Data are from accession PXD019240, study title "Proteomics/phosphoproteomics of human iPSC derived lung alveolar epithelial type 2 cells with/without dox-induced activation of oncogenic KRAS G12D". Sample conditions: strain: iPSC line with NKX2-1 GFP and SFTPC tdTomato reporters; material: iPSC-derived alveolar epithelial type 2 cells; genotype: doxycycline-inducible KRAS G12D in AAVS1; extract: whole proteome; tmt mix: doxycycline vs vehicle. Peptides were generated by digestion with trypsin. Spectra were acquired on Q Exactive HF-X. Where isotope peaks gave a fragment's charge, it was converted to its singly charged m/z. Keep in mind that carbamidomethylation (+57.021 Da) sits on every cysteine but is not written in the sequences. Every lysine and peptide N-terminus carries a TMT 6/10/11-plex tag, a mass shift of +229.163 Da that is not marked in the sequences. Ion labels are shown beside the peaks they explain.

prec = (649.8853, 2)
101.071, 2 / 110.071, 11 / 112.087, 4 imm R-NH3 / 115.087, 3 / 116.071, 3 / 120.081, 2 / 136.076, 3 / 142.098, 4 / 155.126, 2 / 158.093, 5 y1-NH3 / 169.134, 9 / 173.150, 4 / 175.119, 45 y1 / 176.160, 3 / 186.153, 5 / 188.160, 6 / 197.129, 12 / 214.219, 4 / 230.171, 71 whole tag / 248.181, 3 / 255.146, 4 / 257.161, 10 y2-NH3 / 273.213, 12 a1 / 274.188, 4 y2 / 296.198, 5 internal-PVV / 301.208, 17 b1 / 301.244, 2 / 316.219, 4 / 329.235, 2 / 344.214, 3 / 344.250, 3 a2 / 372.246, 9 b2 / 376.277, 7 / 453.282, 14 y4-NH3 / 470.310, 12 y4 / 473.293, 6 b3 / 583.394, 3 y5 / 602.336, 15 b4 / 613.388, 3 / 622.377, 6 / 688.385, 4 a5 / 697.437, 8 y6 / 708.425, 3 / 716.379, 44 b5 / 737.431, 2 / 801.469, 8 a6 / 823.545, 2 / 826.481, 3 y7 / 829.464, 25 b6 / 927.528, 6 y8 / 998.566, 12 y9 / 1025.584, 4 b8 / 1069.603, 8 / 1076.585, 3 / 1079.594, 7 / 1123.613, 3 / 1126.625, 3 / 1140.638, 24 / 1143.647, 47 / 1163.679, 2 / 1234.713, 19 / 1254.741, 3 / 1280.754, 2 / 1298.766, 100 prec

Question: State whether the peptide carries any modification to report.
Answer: No, there is none to report.

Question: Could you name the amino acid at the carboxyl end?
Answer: Arginine [R].

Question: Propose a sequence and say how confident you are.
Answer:
- AATENIPVVR	near certain, 99%

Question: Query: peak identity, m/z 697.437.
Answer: m/z 697.437 is assigned as y6, that is, the last 6 residues (NIPVVR), charge 1+.

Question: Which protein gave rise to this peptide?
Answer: Parafibromin (CDC73, Q6P1J9), residues 78 to 87.

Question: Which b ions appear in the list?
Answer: b1, b2, b3, b4, b5, b6 and b8.

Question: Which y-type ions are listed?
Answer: y1, y2, y4, y5, y6, y7, y8 and y9.